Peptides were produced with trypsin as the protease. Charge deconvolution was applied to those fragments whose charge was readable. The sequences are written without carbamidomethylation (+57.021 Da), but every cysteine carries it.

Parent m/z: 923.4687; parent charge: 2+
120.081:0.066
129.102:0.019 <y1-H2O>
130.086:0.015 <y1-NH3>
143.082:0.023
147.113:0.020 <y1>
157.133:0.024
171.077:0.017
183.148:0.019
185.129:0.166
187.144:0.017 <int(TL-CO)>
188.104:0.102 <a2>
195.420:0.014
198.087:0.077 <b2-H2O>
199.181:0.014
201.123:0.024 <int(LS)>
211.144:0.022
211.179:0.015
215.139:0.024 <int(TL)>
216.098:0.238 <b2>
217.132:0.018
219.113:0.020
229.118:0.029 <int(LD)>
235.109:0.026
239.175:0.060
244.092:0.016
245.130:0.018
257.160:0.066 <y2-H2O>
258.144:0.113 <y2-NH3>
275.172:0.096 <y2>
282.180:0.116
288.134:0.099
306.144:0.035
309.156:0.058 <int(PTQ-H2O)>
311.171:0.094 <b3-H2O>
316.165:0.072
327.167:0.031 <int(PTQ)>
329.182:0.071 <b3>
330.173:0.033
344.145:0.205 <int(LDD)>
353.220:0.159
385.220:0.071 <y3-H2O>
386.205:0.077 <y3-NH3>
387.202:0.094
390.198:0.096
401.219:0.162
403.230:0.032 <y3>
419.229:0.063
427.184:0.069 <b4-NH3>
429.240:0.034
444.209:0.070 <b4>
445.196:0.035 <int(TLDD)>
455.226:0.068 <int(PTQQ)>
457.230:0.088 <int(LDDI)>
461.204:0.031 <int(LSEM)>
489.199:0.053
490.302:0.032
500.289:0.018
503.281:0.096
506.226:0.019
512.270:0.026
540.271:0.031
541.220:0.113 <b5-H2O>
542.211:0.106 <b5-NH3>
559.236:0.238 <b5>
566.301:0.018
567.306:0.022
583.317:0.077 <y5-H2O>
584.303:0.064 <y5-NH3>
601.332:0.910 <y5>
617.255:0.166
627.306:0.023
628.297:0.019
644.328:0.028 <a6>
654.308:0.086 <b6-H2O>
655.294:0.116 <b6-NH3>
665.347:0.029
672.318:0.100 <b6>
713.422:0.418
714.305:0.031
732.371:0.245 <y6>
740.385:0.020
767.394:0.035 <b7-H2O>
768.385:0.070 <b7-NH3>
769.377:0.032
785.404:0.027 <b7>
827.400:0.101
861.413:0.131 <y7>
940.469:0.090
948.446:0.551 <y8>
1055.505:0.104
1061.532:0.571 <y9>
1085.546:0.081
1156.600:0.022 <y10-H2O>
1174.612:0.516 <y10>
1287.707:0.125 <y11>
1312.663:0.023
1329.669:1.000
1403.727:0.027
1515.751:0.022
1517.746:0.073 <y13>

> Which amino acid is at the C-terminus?
Residue: lysine (K).

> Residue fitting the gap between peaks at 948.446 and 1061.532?
The spacing comes out at 113.086. That corresponds to leucine or isoleucine (L/I), residue mass 113.084.

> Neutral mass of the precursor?
(m/z − 1.00728) × 2 = 1844.923 Da.

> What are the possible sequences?
NTLDDIILSEMPTQQK
Assignment confidence: confident
Alternatives: none in contention

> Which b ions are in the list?
b2, b3, b4, b5, b6 and b7.

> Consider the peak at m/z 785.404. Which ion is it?
That peak, m/z 785.404, is b7: the first 7 residues (NTLDDII), charge 1+.

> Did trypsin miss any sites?
No missed cleavages.

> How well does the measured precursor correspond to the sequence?
The calculated m/z is 923.4668, so the error is +2.1 ppm.